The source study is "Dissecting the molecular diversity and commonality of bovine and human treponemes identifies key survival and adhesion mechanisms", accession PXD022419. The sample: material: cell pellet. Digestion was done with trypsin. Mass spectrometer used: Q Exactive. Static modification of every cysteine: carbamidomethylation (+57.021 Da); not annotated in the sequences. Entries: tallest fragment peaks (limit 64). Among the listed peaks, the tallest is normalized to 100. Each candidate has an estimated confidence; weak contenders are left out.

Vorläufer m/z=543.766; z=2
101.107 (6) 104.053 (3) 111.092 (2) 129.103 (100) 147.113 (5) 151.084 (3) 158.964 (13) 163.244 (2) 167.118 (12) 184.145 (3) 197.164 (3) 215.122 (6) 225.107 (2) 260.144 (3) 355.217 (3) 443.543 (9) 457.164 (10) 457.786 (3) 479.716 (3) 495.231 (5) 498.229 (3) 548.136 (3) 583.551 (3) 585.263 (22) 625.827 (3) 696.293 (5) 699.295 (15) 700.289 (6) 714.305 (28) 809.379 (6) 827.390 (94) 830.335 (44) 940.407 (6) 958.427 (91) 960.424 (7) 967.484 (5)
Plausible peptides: no reliable match